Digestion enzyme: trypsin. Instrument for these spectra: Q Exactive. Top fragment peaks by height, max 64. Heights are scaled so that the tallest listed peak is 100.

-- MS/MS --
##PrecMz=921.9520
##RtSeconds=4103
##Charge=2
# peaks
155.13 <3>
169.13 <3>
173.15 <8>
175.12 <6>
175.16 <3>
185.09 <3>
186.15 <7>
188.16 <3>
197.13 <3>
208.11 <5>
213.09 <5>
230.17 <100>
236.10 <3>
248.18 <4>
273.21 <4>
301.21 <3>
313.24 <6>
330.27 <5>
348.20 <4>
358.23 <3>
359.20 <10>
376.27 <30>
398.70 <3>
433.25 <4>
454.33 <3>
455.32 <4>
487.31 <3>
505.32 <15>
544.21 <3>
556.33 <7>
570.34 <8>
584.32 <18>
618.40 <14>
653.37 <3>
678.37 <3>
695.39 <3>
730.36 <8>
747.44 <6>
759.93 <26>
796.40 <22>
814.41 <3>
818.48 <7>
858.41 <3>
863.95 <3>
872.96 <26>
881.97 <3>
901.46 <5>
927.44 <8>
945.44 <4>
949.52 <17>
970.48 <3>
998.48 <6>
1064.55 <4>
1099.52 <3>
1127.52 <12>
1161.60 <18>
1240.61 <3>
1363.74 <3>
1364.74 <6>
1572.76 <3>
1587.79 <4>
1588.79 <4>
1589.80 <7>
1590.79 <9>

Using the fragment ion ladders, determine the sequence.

Neutral mass 1841.889 Da (precursor m/z 921.9520, 2+).

y fragments, read from the C-terminus, starting with one water and one proton (19.018):
y1 376.27: +357.25 = K(+229.16)
y2 505.32: +129.05 = E
y3 618.40: +113.08 = L/I
y4 747.44: +129.04 = E
y5 818.48: +71.04 = A
y6 949.52: +131.04 = M
y7 1064.55: +115.03 = D
y8 1161.60: +97.05 = P
Delta (MH+ - last y): 681.30 = an unread stretch

Sequence with mass gaps: (681.30 Da)PDMAELEK(+229.16). Any L could be I.

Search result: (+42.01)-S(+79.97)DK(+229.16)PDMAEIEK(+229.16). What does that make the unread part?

(+42.01)-S(+79.97)DK(+229.16) weighs 681.294, for the gap of 681.30.
Calculated mass 1841.889 Da; observed 1841.889 Da.

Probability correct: 99%
Assigned peaks: 185.09 [internal PD-CO], 213.09 [internal PD], 230.17 [tag ion], 376.27 [y1], 398.70 [b5-H3PO4²⁺], 455.32 [internal K(+229.16)P], 487.31 [y2-H2O], 505.32 [y2], 544.21 [internal PDMAE], 570.34 [internal DK(+229.16)P], 584.32 [b3-H3PO4], 618.40 [y3], 747.44 [y4], 759.93 [y9²⁺], 796.40 [b5-H3PO4], 818.48 [y5], 872.96 [p-H3PO4²⁺], 927.44 [b6-H3PO4], 949.52 [y6], 998.48 [b7-H3PO4], 1064.55 [y7], 1127.52 [b8-H3PO4], 1161.60 [y8], 1240.61 [b9-H3PO4]